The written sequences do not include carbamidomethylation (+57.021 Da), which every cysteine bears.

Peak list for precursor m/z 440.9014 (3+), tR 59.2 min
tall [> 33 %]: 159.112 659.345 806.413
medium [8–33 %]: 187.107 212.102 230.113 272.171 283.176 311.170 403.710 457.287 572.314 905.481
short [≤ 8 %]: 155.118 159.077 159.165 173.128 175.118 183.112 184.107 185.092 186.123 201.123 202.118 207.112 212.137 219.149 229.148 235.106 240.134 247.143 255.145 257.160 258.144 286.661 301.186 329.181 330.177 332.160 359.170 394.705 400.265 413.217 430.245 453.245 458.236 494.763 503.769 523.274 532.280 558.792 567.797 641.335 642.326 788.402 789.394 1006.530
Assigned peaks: [(159.112, "a2"), (806.413, "y7"), (659.345, "y6"), (457.287, "y4"), (187.107, "b2"), (283.176, "GKP internal"), (230.113, "AGT internal"), (212.102, "AGT-H2O internal"), (272.171, "y2"), (403.710, "y7 2+"), (572.314, "y5"), (905.481, "y8"), (173.128, "TV-CO internal"), (240.134, "b3-H2O"), (567.797, "y11 2+"), (453.245, "y8 2+"), (330.177, "y6 2+"), (532.280, "y10 2+"), (219.149, "VF-CO internal"), (258.144, "b3"), (175.118, "y1"), (788.402, "y7-H2O"), (329.181, "VAGT internal"), (201.123, "TV internal"), (558.792, "y11-H2O 2+"), (789.394, "y7-NH3"), (255.145, "y2-NH3"), (159.077, "GT internal"), (494.763, "y9-H2O 2+"), (503.769, "y9 2+"), (247.143, "VF internal"), (186.123, "GK internal"), (183.112, "TV-H2O internal"), (523.274, "y10-H2O 2+"), (641.335, "y6-H2O"), (394.705, "y7-H2O 2+"), (400.265, "y3"), (207.112, "FS-CO internal"), (229.148, "y4 2+"), (235.106, "FS internal"), (1006.530, "y9"), (286.661, "y5 2+")]
Suggested sequence: SVAGTVFSDGKPR
Match probability: 99%
PTMs: none; Molecular formula: C57H93N17O19; Monoisotopic mass: 1319.6834 Da; Error: -0.8 ppm; Intensity explained: 92%; Bonds covered: 11 of 12; Observed mass: 1319.682 Da

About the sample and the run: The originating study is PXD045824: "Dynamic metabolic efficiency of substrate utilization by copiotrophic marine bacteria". Species in the dataset: Alteromonas macleodii and Ruegeria pomeroyi DSS-3. Sample conditions: strain: DSS-3; material: cells; medium: acetate. Protein cleavage by trypsin. MS instrument: Orbitrap Fusion.